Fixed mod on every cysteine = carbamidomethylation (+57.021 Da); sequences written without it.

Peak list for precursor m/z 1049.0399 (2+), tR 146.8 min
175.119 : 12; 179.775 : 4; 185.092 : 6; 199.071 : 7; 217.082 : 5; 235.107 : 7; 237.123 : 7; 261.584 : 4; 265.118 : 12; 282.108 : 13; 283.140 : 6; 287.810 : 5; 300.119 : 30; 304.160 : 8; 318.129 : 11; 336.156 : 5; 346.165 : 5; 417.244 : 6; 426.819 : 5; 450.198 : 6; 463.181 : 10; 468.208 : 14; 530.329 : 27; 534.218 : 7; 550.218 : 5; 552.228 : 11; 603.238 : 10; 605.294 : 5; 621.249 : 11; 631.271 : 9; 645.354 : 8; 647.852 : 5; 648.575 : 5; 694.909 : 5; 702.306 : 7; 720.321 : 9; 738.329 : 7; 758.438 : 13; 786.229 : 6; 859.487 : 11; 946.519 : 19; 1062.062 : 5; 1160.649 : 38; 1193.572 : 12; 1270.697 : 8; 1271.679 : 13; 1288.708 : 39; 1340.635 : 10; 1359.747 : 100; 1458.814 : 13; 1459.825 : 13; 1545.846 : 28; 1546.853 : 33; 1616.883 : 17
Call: DTTYASVAQITSTLDLLER (firm)
PTMs: none | Theoretical neutral mass: 2096.0637 Da | Error: +0.7 ppm | Matched intensity: 78% | Cleavages seen: 16 of 18 | Taxon: Sparus aurata | Neutral mass: 2096.065 Da | Order not shown by the fragments: D1-T2, I10-T11
Identified fragments:
175.119,y1
304.160,y2
417.244,y3
530.329,y4
645.354,y5
758.438,y6
859.487,y7
946.519,y8
1160.649,y10
1288.708,y11
1359.747,y12
1458.814,y13
1545.846,y14
1616.883,y15
217.082,b2
318.129,b3
552.228,b5
738.329,b7
1270.697,y11-H2O
1271.679,y11-NH3
199.071,b2-H2O
300.119,b3-H2O
463.181,b4-H2O
534.218,b5-H2O
621.249,b6-H2O
720.321,b7-H2O
235.107,internal-YA
237.123,internal-TY-CO
265.118,internal-TY
336.156,internal-TYA
1459.825,y13 13C
1546.853,y14 13C

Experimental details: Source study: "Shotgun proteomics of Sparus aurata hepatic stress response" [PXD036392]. Source species: Sparus aurata. Sample conditions: material: liver; trial: overcrowding; time: 54 days. The protease used was trypsin. Spectra from Q Exactive.